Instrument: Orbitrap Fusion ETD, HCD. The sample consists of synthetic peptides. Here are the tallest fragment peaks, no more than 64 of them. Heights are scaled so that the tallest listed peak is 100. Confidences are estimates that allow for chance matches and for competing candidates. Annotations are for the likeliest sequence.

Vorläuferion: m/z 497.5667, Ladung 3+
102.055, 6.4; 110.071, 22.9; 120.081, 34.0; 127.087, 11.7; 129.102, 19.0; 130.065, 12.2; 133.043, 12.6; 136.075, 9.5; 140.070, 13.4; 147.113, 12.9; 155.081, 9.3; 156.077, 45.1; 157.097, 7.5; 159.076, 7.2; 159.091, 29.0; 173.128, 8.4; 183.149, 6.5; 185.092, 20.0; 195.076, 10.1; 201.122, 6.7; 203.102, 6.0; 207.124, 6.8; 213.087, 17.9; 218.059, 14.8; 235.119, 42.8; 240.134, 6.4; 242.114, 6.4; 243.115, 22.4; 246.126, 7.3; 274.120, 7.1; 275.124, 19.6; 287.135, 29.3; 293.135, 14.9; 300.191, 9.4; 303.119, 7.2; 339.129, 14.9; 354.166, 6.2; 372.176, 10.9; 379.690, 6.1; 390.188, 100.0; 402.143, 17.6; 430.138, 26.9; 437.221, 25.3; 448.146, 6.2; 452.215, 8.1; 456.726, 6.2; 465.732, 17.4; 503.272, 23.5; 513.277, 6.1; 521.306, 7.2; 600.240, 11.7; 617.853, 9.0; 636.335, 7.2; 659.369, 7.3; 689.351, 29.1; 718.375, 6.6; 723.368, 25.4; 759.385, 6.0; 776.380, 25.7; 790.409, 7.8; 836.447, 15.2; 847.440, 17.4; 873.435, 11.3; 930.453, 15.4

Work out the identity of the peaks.
102.055 (a1+), 110.071 (H immonium), 127.087 (internal GP-CO), 133.043 (C(cam) immonium), 155.081 (internal GP), 156.077 (y1+), 157.097 (internal PS-CO), 159.076 (internal TG), 159.091 (W immonium), 185.092 (internal PS), 203.102 (a2+), 207.124 (internal PH-CO), 213.087 (b2-H2O+), 218.059 (internal GC[Carbamidomethyl]), 235.119 (internal PH), 242.114 (internal GPS), 246.126 (internal C[Carbamidomethyl]L-CO), 274.120 (internal C[Carbamidomethyl]L), 275.124 (y2-H2O+), 293.135 (y2+), 372.176 (y3-H2O+), 379.690 (y6-H2O++), 390.188 (y3+), 430.138 (b4-H2O+), 437.221 (y7++), 448.146 (b4+), 456.726 (y8-H2O++), 465.732 (y8++), 503.272 (y4+), 600.240 (b6-H2O+), 689.351 (y5+), 718.375 (internal PSWLPH), 776.380 (y6+), 873.435 (y7+), 930.453 (y8+)

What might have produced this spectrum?
ETGC[Carbamidomethyl]LGPSWLPHH, 0.99

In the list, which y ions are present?
y1, y2, y3, y4, y5, y6, y7 and y8.

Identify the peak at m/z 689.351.
Peak m/z 689.351 -> y5+: the last 5 residues (WLPHH), charge 1+.